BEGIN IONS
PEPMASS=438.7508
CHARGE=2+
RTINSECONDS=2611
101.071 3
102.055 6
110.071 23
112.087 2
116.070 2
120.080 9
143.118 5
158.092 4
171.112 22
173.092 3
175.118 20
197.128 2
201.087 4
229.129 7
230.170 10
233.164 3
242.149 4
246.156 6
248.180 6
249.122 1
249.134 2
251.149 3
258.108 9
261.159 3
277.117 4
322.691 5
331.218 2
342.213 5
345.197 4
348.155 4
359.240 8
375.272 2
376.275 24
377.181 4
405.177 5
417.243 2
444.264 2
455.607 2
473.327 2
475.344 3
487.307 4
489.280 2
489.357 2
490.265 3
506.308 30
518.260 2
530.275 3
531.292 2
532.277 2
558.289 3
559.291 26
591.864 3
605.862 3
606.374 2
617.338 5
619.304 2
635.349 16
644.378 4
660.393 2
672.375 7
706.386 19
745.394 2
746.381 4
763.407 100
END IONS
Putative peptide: IGAEFLAR
Probability correct: 99%
Monoisotopic mass: 875.4865 Da
Mass error: +0.6 ppm
Intensity explained: 65%
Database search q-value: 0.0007
Taxon: Felis catus
Fragment matches: [(102.055, "imm(E)"), (112.087, "imm(R-NH3)"), (120.080, "imm(F)"), (143.118, "a2"), (158.092, "y1-NH3"), (171.112, "b2"), (173.092, "internal AE-CO"), (175.118, "y1"), (201.087, "internal AE"), (229.129, "y2-NH3"), (233.164, "internal FL-CO"), (242.149, "b3"), (246.156, "y2"), (249.122, "internal EF-CO"), (258.108, "internal GAE"), (261.159, "internal FL"), (277.117, "internal EF"), (342.213, "y3-NH3"), (348.155, "internal AEF"), (359.240, "y3"), (405.177, "internal GAEF"), (489.280, "y4-NH3"), (490.265, "a5"), (506.308, "y4"), (518.260, "b5"), (617.338, "y5-H2O"), (635.349, "y5"), (706.386, "y6"), (745.394, "y7-H2O"), (746.381, "y7-NH3"), (763.407, "y7")]

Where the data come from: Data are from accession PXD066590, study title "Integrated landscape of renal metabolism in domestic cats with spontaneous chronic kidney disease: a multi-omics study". In terms of species, the sample is from Felis catus. Recorded for this sample: material: kidney cortex. Peptides were generated by digestion with trypsin. Which instrument? Orbitrap Fusion Lumos.